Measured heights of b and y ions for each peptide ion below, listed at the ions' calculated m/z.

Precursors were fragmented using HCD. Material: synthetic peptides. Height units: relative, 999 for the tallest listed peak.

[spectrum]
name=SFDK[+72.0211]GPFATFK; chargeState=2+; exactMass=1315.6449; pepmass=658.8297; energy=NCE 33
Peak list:
(147.113,174) (y1);(235.108,284) (b2);(294.181,161) (y2);(350.135,99) (b3);(355.697,11) (y6²⁺);(395.229,251) (y3)
(426.200,5) (b7²⁺);(466.266,193) (y4);(484.266,42) (y8²⁺);(512.243,8) (b9²⁺);(541.779,7) (y9²⁺);(550.251,18) (b4)
(607.272,22) (b5);(613.334,52) (y5);(615.314,7) (y10²⁺);(710.387,382) (y6);(767.409,999) (y7);(851.393,11) (b7)
(967.525,294) (y8);(1082.552,543) (y9)

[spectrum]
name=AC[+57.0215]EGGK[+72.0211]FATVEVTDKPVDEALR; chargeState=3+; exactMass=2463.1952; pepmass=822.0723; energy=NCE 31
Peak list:
(175.119,601) (y1);(288.203,159) (y2);(302.158,195) (y5²⁺);(359.240,140) (y3);(418.139,319) (b4);(464.267,56) (y8²⁺)
(475.161,73) (b5);(488.283,322) (y4);(521.780,49) (y9²⁺);(572.304,114) (y10²⁺);(603.310,60) (y5);(621.838,61) (y11²⁺)
(675.277,101) (b6);(686.359,81) (y12²⁺);(769.346,67) (b14²⁺);(786.417,579) (y14²⁺);(799.431,999) (y7);(821.936,122) (y15²⁺)
(822.345,20) (b7);(833.393,18) (b15²⁺);(881.919,11) (b16²⁺);(893.382,44) (b8);(895.470,647) (y16²⁺);(927.526,400) (y8)
(1024.039,264) (y18²⁺);(1042.553,171) (y9);(1052.550,463) (y19²⁺);(1089.007,201) (b20²⁺);(1117.071,133) (y20²⁺);(1143.600,379) (y10)
(1242.669,230) (y11);(1371.711,350) (y12);(1470.780,154) (y13);(1571.828,74) (y14);(1642.865,57) (y15)

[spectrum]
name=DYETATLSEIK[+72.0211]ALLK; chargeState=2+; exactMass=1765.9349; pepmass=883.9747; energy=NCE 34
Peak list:
(147.113,258) (y1);(260.197,212) (y2);(279.098,698) (b2);(373.281,199) (y3);(408.140,339) (b3);(444.318,400) (y4)
(509.188,182) (b4);(580.225,46) (b5);(644.434,400) (y5);(681.273,56) (b6);(757.518,252) (y6);(886.561,188) (y7)
(973.593,999) (y8);(1086.677,455) (y9);(1187.725,655) (y10);(1258.762,323) (y11);(1359.809,282) (y12);(1488.852,60) (y13)

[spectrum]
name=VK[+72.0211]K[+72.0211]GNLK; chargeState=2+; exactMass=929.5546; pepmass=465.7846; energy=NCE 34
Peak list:
(147.113,161) (y1);(260.197,75) (y2);(300.192,188) (b2);(316.192,7) (y5²⁺);(336.190,12) (b5²⁺);(374.240,66) (y3)
(416.250,245) (y6²⁺);(431.261,412) (y4);(500.308,56) (b3);(557.329,16) (b4);(631.377,999) (y5);(671.372,17) (b5)
(784.456,11) (b6);(831.493,667) (y6)

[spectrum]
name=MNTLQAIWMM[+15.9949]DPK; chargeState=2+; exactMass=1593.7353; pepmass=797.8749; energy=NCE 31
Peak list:
(147.113,171) (y1);(244.166,999) (y2);(246.091,983) (b2);(347.138,627) (b3);(359.193,199) (y3);(412.177,7) (y6²⁺)
(460.222,40) (b4);(506.228,178) (y4);(588.281,26) (b5);(637.268,260) (y5);(659.318,72) (b6);(675.333,37) (y11²⁺)
(823.348,121) (y6);(936.432,254) (y7);(1007.469,215) (y8);(1089.522,334) (b9);(1135.527,145) (y9);(1248.612,145) (y10)

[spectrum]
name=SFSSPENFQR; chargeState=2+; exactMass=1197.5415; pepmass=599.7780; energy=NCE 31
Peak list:
(175.119,339) (y1);(235.108,381) (b2);(303.178,999) (y2);(322.140,66) (b3);(395.696,373) (y6²⁺);(409.172,3) (b4)
(439.212,17) (y7²⁺);(564.289,102) (y4);(693.331,71) (y5);(790.384,569) (y6);(877.416,158) (y7);(964.448,557) (y8)
(1111.517,7) (y9)

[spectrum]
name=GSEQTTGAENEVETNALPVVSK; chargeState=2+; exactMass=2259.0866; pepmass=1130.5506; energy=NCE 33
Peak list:
(147.113,59) (y1);(234.145,251) (y2);(333.213,256) (y3);(529.334,999) (y5);(642.419,111) (y6);(713.456,59) (y7)
(928.546,87) (y9);(1057.589,85) (y10);(1156.657,128) (y11);(1399.743,61) (y13);(1599.822,73) (y15);(1656.844,103) (y16)

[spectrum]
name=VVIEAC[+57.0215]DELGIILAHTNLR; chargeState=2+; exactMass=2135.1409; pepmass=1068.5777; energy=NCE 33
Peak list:
(175.119,186) (y1);(199.144,425) (b2);(288.203,72) (y2);(312.228,152) (b3);(402.246,106) (y3);(441.271,144) (b4)
(503.294,227) (y4);(512.308,61) (b5);(640.353,383) (y5);(672.339,25) (b6);(711.390,395) (y6);(787.365,75) (b7)
(812.927,25) (y14²⁺);(824.474,525) (y7);(848.446,49) (y15²⁺);(912.967,57) (y16²⁺);(916.408,75) (b8);(937.558,599) (y8)
(969.509,69) (y17²⁺);(1050.642,176) (y9);(1086.514,59) (b10);(1107.663,999) (y10);(1220.747,391) (y11);(1349.790,282) (y12)
(1464.817,263) (y13);(1624.848,440) (y14);(1695.885,320) (y15);(1824.927,149) (y16);(1938.011,65) (y17)

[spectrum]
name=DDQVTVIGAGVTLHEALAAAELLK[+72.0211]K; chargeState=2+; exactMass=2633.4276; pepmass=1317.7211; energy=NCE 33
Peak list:
(147.113,88) (y1);(231.061,194) (b2);(347.229,821) (y2);(359.120,999) (b3);(458.188,602) (b4);(460.313,273) (y3)
(559.236,501) (b5);(573.397,173) (y4);(658.304,254) (b6);(702.440,148) (y5);(771.388,128) (b7);(773.477,237) (y6)
(828.410,87) (b8);(844.514,167) (y7);(868.501,50) (y16²⁺);(895.968,46) (b18²⁺);(899.447,81) (b9);(904.020,41) (y17²⁺)
(915.551,245) (y8);(932.531,241) (y18²⁺);(956.468,59) (b10);(989.073,127) (y19²⁺);(1028.635,136) (y9);(1038.607,79) (y20²⁺)
(1089.131,162) (y21²⁺);(1099.672,234) (y10);(1228.715,253) (y11);(1365.774,430) (y12);(1406.727,98) (b14);(1478.858,108) (y13)
(1535.770,105) (b15);(1579.905,330) (y14);(1606.807,94) (b16);(1719.891,120) (b17);(1735.995,318) (y16);(1790.928,90) (b18)
(1807.032,126) (y17);(1864.054,685) (y18);(1977.138,297) (y19)

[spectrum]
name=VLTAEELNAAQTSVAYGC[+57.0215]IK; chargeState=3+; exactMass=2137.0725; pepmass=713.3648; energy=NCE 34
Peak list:
(147.113,185) (y1);(213.160,401) (b2);(260.197,98) (y2);(314.207,126) (b3);(385.245,46) (b4);(420.228,175) (y3)
(477.249,471) (y4);(514.287,56) (b5);(599.300,54) (y11²⁺);(640.312,591) (y5);(643.330,127) (b6);(711.349,999) (y6)
(756.414,133) (b7);(810.418,411) (y7);(870.457,189) (b8);(897.450,519) (y8);(941.494,229) (b9);(998.498,576) (y9)
(1012.531,90) (b10);(1126.556,175) (y10);(1197.593,131) (y11);(1268.630,60) (y12);(1382.673,38) (y13)

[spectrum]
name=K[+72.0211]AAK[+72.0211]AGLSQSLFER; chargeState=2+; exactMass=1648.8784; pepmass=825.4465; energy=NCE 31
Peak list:
(175.119,227) (y1);(272.160,681) (b2);(304.162,89) (y2);(343.198,999) (b3);(451.230,117) (y3);(490.264,10) (y8²⁺)
(500.277,17) (b9²⁺);(518.775,1) (y9²⁺);(543.314,248) (b4);(554.293,9) (y10²⁺);(564.314,54) (y4);(600.335,21) (b11²⁺)
(614.351,70) (b5);(651.346,139) (y5);(654.351,30) (y11²⁺);(671.372,34) (b6);(673.869,4) (b12²⁺);(689.870,12) (y12²⁺)
(779.405,92) (y6);(784.456,36) (b7);(866.437,360) (y7);(979.521,116) (y8);(999.547,8) (b9);(1036.542,859) (y9)
(1086.579,8) (b10);(1107.579,821) (y10);(1307.695,275) (y11);(1378.733,340) (y12);(1449.770,79) (y13);(1475.774,6) (b13)

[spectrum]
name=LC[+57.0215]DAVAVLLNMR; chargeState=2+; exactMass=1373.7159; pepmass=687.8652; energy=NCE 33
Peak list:
(175.119,124) (y1);(274.122,194) (b2);(306.159,25) (y2);(389.149,299) (b3);(420.202,83) (y3);(460.186,160) (b4)
(533.286,146) (y4);(559.254,23) (b5);(630.292,38) (b6);(646.370,277) (y5);(745.439,338) (y6);(816.476,999) (y7)
(915.544,372) (y8);(986.582,239) (y9);(1101.609,584) (y10);(1261.639,49) (y11)

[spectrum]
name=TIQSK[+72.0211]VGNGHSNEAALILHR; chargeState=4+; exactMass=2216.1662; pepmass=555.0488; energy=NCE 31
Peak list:
(156.593,46) (y2²⁺);(175.119,850) (y1);(213.135,92) (y3²⁺);(215.139,914) (b2);(269.677,91) (y4²⁺);(312.178,399) (y2)
(315.676,8) (b5²⁺);(326.219,98) (y5²⁺);(343.198,157) (b3);(361.737,62) (y6²⁺);(425.262,988) (y3);(430.230,60) (b4)
(439.906,133) (y12³⁺);(450.743,7) (b8²⁺);(461.777,60) (y8²⁺);(479.254,4) (b9²⁺);(538.346,999) (y4);(562.315,73) (y10²⁺)
(591.299,19) (b11²⁺);(630.346,26) (b5);(630.844,164) (y11²⁺);(636.006,54) (b18³⁺);(648.321,116) (b12²⁺);(651.430,259) (y5)
(659.355,236) (y12²⁺);(712.842,14) (b13²⁺);(722.467,228) (y6);(729.414,6) (b6);(748.360,28) (b14²⁺);(793.504,154) (y7)
(894.479,6) (y16²⁺);(922.547,70) (y8);(1036.590,27) (y9);(1123.622,16) (y10)

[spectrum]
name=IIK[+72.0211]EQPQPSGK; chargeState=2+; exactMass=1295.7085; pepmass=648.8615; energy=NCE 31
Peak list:
(147.113,44) (y1);(204.134,137) (y2);(227.175,259) (b2);(291.166,55) (y3);(388.219,999) (y4);(427.292,368) (b3)
(503.782,3) (b8²⁺);(516.278,19) (y5);(535.777,176) (y9²⁺);(547.298,3) (b9²⁺);(556.334,96) (b4);(592.320,104) (y10²⁺)
(613.330,742) (y6);(684.393,71) (b5);(741.389,89) (y7);(781.445,4) (b6);(870.432,505) (y8);(909.504,60) (b7)
(1006.557,10) (b8);(1070.548,730) (y9);(1093.589,9) (b9);(1183.632,35) (y10)